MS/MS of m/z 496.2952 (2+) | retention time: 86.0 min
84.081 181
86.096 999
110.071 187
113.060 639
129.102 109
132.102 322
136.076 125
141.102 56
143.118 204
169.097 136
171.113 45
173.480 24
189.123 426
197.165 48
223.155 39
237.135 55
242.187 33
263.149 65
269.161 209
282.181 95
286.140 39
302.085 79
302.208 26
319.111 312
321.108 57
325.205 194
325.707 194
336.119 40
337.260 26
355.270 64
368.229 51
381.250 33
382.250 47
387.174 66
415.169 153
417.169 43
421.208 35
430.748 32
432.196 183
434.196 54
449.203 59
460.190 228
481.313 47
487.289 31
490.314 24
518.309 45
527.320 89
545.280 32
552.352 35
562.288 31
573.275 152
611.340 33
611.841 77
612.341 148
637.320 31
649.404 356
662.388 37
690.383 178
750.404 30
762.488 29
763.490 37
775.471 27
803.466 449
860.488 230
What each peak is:
84.081 imm. K-NH3
86.096 imm. L/I
132.102 y1
136.076 imm. Y
171.113 y2-H2O
189.123 y2
242.187 b2
286.140 internal LGD
302.208 y3
336.119 internal GDY
337.260 b3-H2O
355.270 b3
430.748 b8²⁺
449.203 internal LGDY
487.289 precursor-H2O²⁺
527.320 b5
562.288 y5-H2O
637.320 y6
662.388 a6
690.383 b6
750.404 y7
775.471 a7
803.466 b7
860.488 b8
What it could be: {"KLLGDYLGL": 0.75, "KLLGDYIGI": 0.20}
Precursor neutral mass: 990.576 Da

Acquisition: Organism(s): Homo sapiens. Sample details: run type: fraction series; strain: SK-N-MC expressing HLA-A*02:01; material: cells; health: Ewing sarcoma; treatment: interferon gamma; dose: 100 IU/mL; time: 24 h; extract: HLA class I peptides (bb7.2 immunoprecipitation); fraction: 1. These are peptides measured without any protease digest. How were the spectra acquired? On Orbitrap Fusion, using HCD.